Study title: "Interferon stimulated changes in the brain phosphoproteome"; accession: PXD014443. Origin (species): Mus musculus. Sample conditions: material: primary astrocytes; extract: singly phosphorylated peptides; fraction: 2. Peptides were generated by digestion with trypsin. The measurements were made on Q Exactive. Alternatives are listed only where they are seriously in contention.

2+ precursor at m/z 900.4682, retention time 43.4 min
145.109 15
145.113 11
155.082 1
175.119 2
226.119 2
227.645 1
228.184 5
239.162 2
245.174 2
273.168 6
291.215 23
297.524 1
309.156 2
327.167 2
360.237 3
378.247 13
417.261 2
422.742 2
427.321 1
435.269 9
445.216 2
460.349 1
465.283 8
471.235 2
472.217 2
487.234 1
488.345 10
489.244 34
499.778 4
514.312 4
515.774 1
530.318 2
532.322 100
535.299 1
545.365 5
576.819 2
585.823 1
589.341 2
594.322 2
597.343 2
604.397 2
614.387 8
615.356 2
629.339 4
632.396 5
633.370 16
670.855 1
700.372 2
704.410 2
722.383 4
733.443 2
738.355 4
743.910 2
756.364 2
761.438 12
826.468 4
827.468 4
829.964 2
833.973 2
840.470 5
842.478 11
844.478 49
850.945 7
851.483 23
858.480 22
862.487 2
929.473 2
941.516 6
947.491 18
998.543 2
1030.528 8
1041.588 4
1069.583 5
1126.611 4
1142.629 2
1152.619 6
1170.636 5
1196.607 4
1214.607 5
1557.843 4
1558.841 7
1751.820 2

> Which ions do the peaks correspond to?
ion	m/z
tag ion	145.109
int PG	155.082
int PGA	226.119
y1+	291.215
int PGAT	327.167
y2-H2O+	360.237
y2+	378.247
y3-H2O+	417.261
y3+	435.269
a2+	460.349
b2+	488.345
b8-H3PO4++	499.778
y4-H2O+	514.312
y4+	532.322
b9-H3PO4++	535.299
b3+	545.365
b10-H3PO4++	585.823
b4-H2O+	614.387
y5-H2O+	615.356
b4+	632.396
y5+	633.370
y6+	704.410
a5+	733.443
y13-H3PO4++	743.910
b5+	761.438
y8-H2O+	840.470
b6-H3PO4+	844.478
precursor-H3PO4++	851.483
y8+	858.480
b8-H3PO4+	998.543
b9-H3PO4+	1069.583
b10-H3PO4+	1170.636
y12-H3PO4+	1214.607

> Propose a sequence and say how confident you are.
[iTRAQ4plex]-AK[iTRAQ4plex]GSET[Phospho]PGATPGSK[iTRAQ4plex] - 0.99

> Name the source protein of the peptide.
Splicing factor 3B subunit 1 (Sf3b1, Q99NB9), residues 239 to 252.

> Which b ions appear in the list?
b2, b3, b4 and b5.

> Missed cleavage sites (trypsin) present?
The sequence shows 1: after K2.

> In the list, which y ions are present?
y1, y2, y3, y4, y5, y6 and y8.